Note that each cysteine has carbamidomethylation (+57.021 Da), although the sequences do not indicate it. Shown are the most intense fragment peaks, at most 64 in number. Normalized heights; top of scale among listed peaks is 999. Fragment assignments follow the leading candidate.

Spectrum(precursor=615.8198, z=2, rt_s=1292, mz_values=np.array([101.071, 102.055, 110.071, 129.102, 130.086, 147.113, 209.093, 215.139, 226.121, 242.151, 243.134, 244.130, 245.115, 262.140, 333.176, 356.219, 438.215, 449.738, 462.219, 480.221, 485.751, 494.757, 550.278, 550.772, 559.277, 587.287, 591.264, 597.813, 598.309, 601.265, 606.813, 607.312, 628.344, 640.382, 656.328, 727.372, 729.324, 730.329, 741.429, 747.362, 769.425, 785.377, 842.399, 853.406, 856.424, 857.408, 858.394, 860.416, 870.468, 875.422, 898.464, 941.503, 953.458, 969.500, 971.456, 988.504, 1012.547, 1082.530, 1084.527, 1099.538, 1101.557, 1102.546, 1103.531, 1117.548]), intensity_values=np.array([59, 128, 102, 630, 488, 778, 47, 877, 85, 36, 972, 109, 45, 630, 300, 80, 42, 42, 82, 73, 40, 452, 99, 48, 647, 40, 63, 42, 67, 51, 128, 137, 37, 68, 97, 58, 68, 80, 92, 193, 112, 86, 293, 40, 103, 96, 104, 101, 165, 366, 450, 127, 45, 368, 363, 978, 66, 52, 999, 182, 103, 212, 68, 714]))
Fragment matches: 147.11 is y1, 262.14 is y2, 333.18 is y3, 462.22 is y4, 591.26 is y5, 747.36 is y6, 875.42 is y7, 438.22 is y7^2, 988.50 is y8, 494.76 is y8^2, 1117.55 is y9, 559.28 is y9^2, 243.13 is b2, 356.22 is b3, 640.38 is b5, 769.43 is b6, 898.46 is b7, 449.74 is b7^2, 969.50 is b8, 1084.53 is b9, 129.10 is y1-18, 130.09 is y1-17, 244.13 is y2-18, 245.12 is y2-17, 857.41 is y7-18, 858.39 is y7-17, 485.75 is y8-18^2, 1099.54 is y9-18, 550.28 is y9-18^2, 215.14 is a2, 741.43 is a6, 870.47 is a7, 941.50 is a8, 606.81 is precursor-18^2, 607.31 is precursor-17^2, 242.15 is LQ internal, 101.07 is imm. Q, 102.06 is imm. E
ID: IELQREEADK [99%]
PTMs: none
Chemical formula: C51H87N15O20
Bonds covered: 9 of 9

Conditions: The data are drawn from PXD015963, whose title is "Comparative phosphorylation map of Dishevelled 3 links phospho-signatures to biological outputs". Material from Homo sapiens was analysed. Sample details: strain: HEK293T; material: cells, anti-FLAG immunoprecipitate (DVL3 gel band); genotype: FLAG-DVL3 overexpression; treatment: CK2α co-expression; extract: TiO2 phosphopeptide enrichment. Protein cleavage by trypsin. For these measurements the instrument was LTQ Orbitrap Elite and fragmentation was done by HCD.